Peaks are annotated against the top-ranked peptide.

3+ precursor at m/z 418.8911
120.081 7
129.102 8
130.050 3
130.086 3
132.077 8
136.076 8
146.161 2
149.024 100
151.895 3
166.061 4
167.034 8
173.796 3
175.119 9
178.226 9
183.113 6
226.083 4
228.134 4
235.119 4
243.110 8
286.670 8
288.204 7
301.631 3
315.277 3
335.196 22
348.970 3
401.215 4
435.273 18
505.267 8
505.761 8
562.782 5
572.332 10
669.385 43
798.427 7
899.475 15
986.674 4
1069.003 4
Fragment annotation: y1 +R at 175.119, y2 +I at 288.204, y3 +F at 435.273, y4 +H at 572.332, y4++ at 286.670, y5 +P at 669.385, y5++ at 335.196, y6 +E at 798.427, y7 +T at 899.475, b2 +IN at 228.134, y8-H2O++ at 505.267, y8-NH3++ at 505.761, y9-NH3++ at 562.782, PH internal at 235.119, NQ internal at 243.110, immonium F at 120.081
Proposed peptide: INQTEPHFIR (0.99)
Modifications: none | Formula: C56H87N17O16 | Monoisotopic mass: 1253.6517 Da | Share of listed intensity explained: 49% | Cleavages seen: 8 of 9 | Protein's organism: Plasmodium berghei | Observed mass: 1253.651 Da | Stretches of unproven order: I1-N2

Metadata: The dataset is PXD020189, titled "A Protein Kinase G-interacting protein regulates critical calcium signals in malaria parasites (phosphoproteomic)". Material from Plasmodium berghei ANKA was analysed. Sample conditions: strain: ANKA. The enzyme used for digestion was trypsin. Data acquired on Orbitrap Fusion Lumos.